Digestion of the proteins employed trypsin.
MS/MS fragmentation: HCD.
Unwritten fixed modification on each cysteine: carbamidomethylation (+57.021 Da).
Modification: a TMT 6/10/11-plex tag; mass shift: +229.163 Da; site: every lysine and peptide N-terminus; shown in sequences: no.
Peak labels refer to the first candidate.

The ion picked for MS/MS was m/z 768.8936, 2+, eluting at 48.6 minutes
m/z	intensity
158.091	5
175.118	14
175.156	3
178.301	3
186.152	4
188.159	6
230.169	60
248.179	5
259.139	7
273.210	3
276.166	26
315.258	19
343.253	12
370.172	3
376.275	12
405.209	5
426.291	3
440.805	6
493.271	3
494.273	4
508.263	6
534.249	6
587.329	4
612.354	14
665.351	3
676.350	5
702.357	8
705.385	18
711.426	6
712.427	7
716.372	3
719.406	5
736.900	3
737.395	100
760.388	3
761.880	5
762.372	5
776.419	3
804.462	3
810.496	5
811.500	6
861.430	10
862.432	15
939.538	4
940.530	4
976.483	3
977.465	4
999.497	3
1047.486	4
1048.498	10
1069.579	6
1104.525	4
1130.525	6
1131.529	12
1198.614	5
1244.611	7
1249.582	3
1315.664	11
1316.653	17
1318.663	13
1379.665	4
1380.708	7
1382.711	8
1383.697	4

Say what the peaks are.
175.118 = y1 +R, 276.166 = y2 +T, 405.209 = y3 +E, 534.249 = y4 +E, 861.430 = y7 +VVE, 1047.486 = y9 +AD, 343.253 = b1 +L, 676.350 = b4 +M[Oxidation]AD, 158.091 = y1-NH3, 259.139 = y2-NH3, 1130.525 = y10-CH4SO, 426.291 = b2-CH4SO, 612.354 = b4-CH4SO, 711.426 = b5-CH4SO, 810.496 = b6-CH4SO, 939.538 = b7-CH4SO, 315.258 = a1, 230.169 = intact tag

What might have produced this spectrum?
#1 LM[Oxidation]ADVVEEETR, near certain

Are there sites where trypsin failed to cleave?
The peptide contains none.

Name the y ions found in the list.
y1, y2, y3, y4, y7 and y9.

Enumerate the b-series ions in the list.
b1 and b4.